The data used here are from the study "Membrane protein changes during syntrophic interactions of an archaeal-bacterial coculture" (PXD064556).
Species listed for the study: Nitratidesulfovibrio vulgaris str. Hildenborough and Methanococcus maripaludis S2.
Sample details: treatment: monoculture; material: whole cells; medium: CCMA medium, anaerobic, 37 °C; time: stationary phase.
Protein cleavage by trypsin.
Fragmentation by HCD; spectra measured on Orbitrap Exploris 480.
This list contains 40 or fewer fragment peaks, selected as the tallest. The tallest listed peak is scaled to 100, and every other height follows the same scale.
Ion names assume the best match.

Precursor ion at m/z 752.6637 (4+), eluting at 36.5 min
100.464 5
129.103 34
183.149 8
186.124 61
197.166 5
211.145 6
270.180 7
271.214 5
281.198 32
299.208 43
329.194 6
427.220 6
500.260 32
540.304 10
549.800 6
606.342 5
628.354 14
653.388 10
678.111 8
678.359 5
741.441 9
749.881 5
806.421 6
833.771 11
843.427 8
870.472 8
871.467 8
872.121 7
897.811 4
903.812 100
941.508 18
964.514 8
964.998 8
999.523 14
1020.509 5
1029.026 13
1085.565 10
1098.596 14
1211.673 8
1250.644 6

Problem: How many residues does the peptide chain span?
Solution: It contains 27 residues.

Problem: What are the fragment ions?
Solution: y3 (329.194), y5 (500.260), y6 (628.354), y7 (741.441), y8 (870.472), y9 (999.523), y10 (1098.596), y10²⁺ (549.800), y11 (1211.673), y11²⁺ (606.342), y15²⁺ (843.427), y17²⁺ (964.514), y18²⁺ (1029.026), y19²⁺ (1085.565), y22³⁺ (833.771), y23³⁺ (871.467), y24³⁺ (903.812), y24⁴⁺ (678.111), y25³⁺ (941.508), b2 (186.124), b3 (299.208), y18-NH3²⁺ (1020.509), b3-H2O (281.198), a3 (271.214), internal-IP-CO (183.149), internal-IP (211.145), internal-PLSE (427.220), internal-PLSEL (540.304), internal-PLSELI (653.388), y24⁴⁺ M+1 (678.359)

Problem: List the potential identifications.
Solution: GKIPLSELIENKDDMIIVEELKGNPGR
Assignment confidence: 0.99